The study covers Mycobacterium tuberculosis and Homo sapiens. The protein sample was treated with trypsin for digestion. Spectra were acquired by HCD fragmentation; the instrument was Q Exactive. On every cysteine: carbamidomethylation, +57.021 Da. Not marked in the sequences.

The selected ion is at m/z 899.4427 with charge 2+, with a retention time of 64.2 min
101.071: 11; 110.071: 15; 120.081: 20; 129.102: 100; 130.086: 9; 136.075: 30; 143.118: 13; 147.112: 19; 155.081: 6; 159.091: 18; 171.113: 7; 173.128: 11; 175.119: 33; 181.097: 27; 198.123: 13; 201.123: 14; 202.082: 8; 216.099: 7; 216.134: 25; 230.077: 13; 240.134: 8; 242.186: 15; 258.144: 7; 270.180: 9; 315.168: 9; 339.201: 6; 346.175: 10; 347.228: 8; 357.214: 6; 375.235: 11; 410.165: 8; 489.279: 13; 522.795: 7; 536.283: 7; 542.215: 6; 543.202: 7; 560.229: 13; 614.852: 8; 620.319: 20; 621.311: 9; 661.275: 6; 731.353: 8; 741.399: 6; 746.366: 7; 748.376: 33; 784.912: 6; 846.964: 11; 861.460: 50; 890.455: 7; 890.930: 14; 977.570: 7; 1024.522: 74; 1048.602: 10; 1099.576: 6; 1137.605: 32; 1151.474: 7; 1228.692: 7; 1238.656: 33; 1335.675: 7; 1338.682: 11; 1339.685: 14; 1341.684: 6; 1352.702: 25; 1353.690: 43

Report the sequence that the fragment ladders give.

With a charge of 2+, the precursor at m/z 899.4427 amounts to 1796.871 Da as a neutral molecule.

y ions in order from the C-terminus, measured from water plus a proton (19.018):
y1 175.119: +156.101 = R
y3 375.235: +200.116 = a gap that may be L/I + S, or T + V (this step gives no order)
y4 489.279: +114.044 = N
y5 620.319: +131.040 = M
y6 748.376: +128.057 = Q
y7 861.460: +113.084 = L/I
y8 1024.522: +163.062 = Y
y9 1137.605: +113.083 = L/I
y10 1238.656: +101.051 = T
y11 1353.690: +115.034 = maybe D
From the final y ion to the full peptide (MH+): 444.19 = a stretch that the mass alone does not identify

Beginning at a proton (1.007), read the b ions from the N-terminus:
b2 230.077: +229.070 = a gap that may be D + N (this step gives no order)
b? 560.229: +330.152 = a stretch that the mass alone does not identify
b? 661.275: +101.046 = T

Given the precursor mass, the b ion at 230.077 and the y ion at 1353.690 break bonds that are 215.12 apart: a gap that may be K + S (this step gives no order)

Sequence with mass gaps: [229.070][215.12][115.034]TLYLQMN[200.116]R. I and L are not distinguished.

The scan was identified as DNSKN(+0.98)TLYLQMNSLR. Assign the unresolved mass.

The gap of 229.070 is DN, calculated 229.070.
The gap of 215.12 is SK, calculated 215.127.
The gap of 115.034 is N(+0.98), calculated 115.027.
The gap of 200.116 is SL, calculated 200.116.
Whole peptide: calculated 1796.873 Da, measured 1796.871.

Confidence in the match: very high, 98%
Ion assignments: [(175.119, "y1"), (375.235, "y3"), (489.279, "y4"), (620.319, "y5"), (748.376, "y6"), (861.460, "y7"), (1024.522, "y8"), (1137.605, "y9"), (1238.656, "y10"), (1353.690, "y11"), (741.399, "y12^2"), (784.912, "y13^2"), (230.077, "b2"), (560.229, "b5"), (661.275, "b6"), (731.353, "y6-NH3"), (1335.675, "y11-H2O"), (542.215, "b5-H2O"), (543.202, "b5-NH3"), (202.082, "a2"), (890.930, "p-NH3^2"), (173.128, "SL-CO internal"), (198.123, "SK-H2O internal"), (201.123, "SL internal"), (216.134, "SK internal"), (315.168, "NSL internal"), (101.071, "Imm-Q"), (136.075, "Imm-Y")]